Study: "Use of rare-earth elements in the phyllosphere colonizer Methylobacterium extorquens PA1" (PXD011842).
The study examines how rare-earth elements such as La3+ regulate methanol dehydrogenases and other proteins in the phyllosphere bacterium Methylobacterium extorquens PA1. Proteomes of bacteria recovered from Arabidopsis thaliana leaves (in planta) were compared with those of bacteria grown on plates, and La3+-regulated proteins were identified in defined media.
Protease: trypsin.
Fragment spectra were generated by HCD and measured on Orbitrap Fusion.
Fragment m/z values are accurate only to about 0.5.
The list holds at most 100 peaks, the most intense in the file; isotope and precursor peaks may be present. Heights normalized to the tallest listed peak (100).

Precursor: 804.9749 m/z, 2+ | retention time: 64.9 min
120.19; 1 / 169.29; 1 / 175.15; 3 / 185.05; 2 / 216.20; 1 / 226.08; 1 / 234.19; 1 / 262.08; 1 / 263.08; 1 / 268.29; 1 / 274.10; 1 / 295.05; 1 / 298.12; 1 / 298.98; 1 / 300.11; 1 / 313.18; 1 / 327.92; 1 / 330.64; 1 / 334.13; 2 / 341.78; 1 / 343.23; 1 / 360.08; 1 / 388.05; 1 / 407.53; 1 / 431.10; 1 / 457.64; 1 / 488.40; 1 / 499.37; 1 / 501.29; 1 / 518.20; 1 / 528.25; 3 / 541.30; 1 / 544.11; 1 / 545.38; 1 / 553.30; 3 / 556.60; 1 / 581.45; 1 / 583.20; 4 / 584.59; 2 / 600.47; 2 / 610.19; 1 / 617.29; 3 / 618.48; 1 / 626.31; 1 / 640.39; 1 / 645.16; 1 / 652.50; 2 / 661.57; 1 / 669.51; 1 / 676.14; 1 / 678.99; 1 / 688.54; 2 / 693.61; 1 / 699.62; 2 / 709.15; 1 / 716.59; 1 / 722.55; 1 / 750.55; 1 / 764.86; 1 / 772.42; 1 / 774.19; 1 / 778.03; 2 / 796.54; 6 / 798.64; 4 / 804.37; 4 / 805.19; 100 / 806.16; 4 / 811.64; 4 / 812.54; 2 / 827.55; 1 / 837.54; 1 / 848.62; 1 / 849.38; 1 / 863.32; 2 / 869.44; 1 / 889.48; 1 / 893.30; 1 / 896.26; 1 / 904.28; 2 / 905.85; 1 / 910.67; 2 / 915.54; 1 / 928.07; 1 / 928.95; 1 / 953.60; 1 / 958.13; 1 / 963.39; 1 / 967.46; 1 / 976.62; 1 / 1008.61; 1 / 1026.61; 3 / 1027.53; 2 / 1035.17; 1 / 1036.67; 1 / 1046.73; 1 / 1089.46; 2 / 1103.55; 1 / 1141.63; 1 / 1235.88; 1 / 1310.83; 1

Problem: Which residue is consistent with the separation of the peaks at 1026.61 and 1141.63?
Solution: Delta = 115.02; match: aspartate (D) (residue mass 115.03).

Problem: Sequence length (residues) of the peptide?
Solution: The peptide has 14 residues.

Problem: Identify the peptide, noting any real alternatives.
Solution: RIVVDLDVPQSVIR (confidence 95%)

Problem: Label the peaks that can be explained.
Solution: 175.15 -> y1, 583.20 -> b5, 699.62 -> y6, 798.64 -> y7, 811.64 -> b7, 812.54 -> b7 13C, 910.67 -> b8, 1026.61 -> y9, 1027.53 -> y9 13C, 1141.63 -> y10

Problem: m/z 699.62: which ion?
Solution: Ion: y6. m/z: 699.62. Corresponds to the last 6 residues (PQSVIR), charge 1+.